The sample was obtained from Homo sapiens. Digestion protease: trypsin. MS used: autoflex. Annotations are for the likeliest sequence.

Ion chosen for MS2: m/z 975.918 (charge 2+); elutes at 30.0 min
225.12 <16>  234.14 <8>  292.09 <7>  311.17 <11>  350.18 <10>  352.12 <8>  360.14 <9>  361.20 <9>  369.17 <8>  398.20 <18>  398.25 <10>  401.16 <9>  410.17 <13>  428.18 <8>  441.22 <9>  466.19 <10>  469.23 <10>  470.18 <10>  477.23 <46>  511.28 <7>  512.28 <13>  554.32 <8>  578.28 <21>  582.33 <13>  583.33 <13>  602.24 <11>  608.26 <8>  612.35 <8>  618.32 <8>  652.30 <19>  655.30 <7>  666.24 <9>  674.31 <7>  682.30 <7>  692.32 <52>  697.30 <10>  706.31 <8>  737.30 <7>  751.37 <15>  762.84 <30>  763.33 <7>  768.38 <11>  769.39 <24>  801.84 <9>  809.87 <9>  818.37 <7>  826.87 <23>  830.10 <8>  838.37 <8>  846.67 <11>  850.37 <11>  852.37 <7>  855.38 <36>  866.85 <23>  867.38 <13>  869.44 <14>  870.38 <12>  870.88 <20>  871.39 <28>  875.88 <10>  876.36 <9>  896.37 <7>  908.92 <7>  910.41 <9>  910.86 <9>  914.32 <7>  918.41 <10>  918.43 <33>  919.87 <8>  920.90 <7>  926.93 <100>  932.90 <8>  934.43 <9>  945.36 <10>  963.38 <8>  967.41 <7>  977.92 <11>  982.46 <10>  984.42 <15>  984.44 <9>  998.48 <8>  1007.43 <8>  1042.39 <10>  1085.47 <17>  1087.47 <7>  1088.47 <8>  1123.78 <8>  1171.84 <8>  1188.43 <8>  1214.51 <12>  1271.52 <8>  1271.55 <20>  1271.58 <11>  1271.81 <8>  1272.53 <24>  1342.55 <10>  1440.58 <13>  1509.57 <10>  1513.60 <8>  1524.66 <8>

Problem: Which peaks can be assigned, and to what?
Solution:
234.14 y2
477.23 y4
578.28 y5
692.32 y6
855.38 y7
984.42 y8
1085.47 y9
1214.51 y10
1271.55 y11
1342.55 y12
1509.57 y13
967.41 b9
674.31 y6-H2O
1524.66 y14-H3PO4
762.84 y14-H3PO4²⁺
826.87 y15-H3PO4²⁺
866.85 y15-H2O²⁺
870.38 y16-H3PO4²⁺
910.86 y16-NH3²⁺
311.17 b3-H2O
511.28 b5-H3PO4
582.33 b6-H3PO4
768.38 b8-H3PO4
869.44 b9-H3PO4
998.48 b10-H3PO4
926.93 p-H3PO4²⁺
352.12 internal IS[+79.9663]A
360.14 internal ETE
870.88 y16-H3PO4²⁺+i

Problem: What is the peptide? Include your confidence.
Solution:
- LSQIS[+79.9663]AGETEYNTQDSK, probability 99%

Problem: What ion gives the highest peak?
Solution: The ion p-H3PO4²⁺ gives the peak at m/z 926.93; it corresponds to the whole peptide after loss of phosphoric acid.

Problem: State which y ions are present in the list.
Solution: y2, y4, y5, y6, y7, y8, y9, y10, y11, y12 and y13.

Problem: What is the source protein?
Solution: Neurobeachin-like protein 1 (NBEAL1, Q6ZS30), residues 2678 to 2694.

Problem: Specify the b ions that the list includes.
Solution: b9.